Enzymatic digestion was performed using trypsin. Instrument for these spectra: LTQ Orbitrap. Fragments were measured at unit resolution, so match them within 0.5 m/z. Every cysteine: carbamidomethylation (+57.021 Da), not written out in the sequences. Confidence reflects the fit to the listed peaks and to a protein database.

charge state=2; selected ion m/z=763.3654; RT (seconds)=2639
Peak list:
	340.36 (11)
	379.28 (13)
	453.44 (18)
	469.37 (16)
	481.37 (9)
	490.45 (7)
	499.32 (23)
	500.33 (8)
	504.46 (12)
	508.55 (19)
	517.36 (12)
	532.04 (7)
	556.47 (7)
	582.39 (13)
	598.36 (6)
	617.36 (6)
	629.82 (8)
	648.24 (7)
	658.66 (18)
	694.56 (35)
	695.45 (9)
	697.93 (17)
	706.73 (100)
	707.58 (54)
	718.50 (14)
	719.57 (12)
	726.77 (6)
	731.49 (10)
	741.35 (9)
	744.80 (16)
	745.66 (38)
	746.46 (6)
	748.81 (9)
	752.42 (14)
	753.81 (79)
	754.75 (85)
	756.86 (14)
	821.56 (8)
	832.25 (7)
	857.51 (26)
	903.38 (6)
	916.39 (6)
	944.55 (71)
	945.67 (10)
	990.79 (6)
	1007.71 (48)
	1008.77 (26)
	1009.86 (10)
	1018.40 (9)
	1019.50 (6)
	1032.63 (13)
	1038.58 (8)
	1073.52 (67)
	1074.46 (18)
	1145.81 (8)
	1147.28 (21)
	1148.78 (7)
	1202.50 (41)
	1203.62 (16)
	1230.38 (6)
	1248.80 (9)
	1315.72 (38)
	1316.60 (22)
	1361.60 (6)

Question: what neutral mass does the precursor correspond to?
In daltons, 1524.716, from (m/z − 1.00728) × 2.

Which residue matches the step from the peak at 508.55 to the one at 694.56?
Here the gap is 186.01, a match for tryptophan (W) with its residue mass of 186.08.

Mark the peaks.
379.28 (y(3) +TMK), 508.55 (y(4) +E), 694.56 (y(5) +W), 857.51 (y(6) +Y), 944.55 (y(7) +S), 1073.52 (y(8) +E), 1202.50 (y(9) +E), 1315.72 (y(10) +L), 658.66 (y(10)^2), 706.73 (y(11)^2 +P), 453.44 (b(4)), 582.39 (b(5) +E), 1248.80 (b(10)), 490.45 (y(4)-18), 1361.60 (b(11)-18), 754.75 (parent-18^2), 695.45 (y(5) 13C), 945.67 (y(7) 13C), 1074.46 (y(8) 13C), 1203.62 (y(9) 13C), 1316.60 (y(10) 13C)

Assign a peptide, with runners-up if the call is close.
LPLEESYWETMK
Assignment confidence: 0.99
Other candidates: -

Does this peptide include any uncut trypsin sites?
None present.